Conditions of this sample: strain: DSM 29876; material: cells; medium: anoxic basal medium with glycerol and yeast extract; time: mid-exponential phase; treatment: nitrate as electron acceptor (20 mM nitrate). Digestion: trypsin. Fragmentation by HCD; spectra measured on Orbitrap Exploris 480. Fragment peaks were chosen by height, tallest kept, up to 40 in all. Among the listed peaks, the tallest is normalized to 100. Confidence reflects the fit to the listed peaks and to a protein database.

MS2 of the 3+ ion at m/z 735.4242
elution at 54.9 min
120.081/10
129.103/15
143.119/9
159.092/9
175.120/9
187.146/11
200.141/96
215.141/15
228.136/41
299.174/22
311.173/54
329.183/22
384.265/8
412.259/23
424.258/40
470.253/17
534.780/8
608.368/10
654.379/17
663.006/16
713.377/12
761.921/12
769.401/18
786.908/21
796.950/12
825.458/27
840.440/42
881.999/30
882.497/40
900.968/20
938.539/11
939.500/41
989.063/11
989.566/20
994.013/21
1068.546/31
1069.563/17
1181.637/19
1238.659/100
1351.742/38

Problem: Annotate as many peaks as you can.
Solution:
mz,ion
175.120,y1 +R
470.253,y4 +SHA
654.379,y6 +AL
769.401,y7 +D
840.440,y8 +A
939.500,y9 +V
1068.546,y10 +E
534.780,y10 2+
1181.637,y11 +L
1238.659,y12 +G
1351.742,y13 +I
796.950,y16 2+ +AGL
825.458,y17 2+ +G
881.999,y18 2+ +I
938.539,y19 2+ +I
989.063,y20 2+ +T
228.136,b2 +NI
329.183,b3 +T
311.173,b3-H2O
424.258,b4-H2O
200.141,a2
187.146,internal-IT-CO
215.141,internal-IT
299.174,internal-IGAG
882.497,y18 2+ isotope
989.566,y20 2+ isotope

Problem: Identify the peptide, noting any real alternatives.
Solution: NITIIGAGLIGLEVADALSHAR (confidence 99%)

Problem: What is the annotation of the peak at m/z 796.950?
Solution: The m/z 796.950 peak is y16 2+, meaning the last 16 residues (AGLIGLEVADALSHAR), charge 2+.

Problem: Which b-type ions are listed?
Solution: b2 and b3.